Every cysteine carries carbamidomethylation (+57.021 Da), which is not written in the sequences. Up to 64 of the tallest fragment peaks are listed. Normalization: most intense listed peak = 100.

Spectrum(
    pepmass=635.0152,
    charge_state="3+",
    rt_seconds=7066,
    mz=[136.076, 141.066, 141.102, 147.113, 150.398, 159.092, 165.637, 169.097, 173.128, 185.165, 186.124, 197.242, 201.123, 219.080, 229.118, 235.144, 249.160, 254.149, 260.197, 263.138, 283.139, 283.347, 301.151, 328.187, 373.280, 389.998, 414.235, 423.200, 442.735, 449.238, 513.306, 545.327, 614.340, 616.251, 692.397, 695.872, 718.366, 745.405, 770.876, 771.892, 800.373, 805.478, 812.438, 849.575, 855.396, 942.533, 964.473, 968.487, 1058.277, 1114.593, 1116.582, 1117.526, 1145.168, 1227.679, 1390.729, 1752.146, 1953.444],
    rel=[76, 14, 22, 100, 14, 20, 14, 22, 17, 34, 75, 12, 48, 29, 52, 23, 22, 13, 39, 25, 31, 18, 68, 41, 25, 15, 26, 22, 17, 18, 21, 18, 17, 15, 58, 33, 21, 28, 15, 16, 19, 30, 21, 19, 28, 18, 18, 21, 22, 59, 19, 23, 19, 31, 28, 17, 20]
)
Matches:
#1 GKDIVYIGDHIFGDILK, very high, 99%
Mods: none; Molecular formula: C89H139N21O25; Calculated mass: 1902.0251 Da; Mass error: -0.7 ppm; Intensity explained: 63%; Backbone bonds with an ion: 13 of 16; Protein: 5'-nucleotidase, cytosolic IIb (nt5c2b, A0A8C4IGP8); Residues: 360-376; Species: Dicentrarchus labrax; Neutral mass: 1902.024 Da; Order not shown by the fragments: G1-K2, G8-D9, G13-D14
Peak assignments:
immonium Y: 136.076
y1: 147.113
b2-NH3: 169.097
b2: 186.124
int DI-CO: 201.123
int DI: 229.118
int VY-CO: 235.144
y2: 260.197
int VY: 263.138
b3-H2O: 283.139
b3: 301.151
int DIV: 328.187
y3: 373.280
b4: 414.235
int IGDH: 423.200
b5: 513.306
y5: 545.327
y11^2: 614.340
y6: 692.397
y12^2: 695.872
y13^2: 745.405
y7: 805.478
y8: 942.533
y10: 1114.593
y11: 1227.679
y12: 1390.729

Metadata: This one is from Dicentrarchus labrax. Recorded for this sample: material: liver; time: 85 days of feeding. Protein digestion was performed with trypsin. The mass spectrometer used for acquisition was Q Exactive.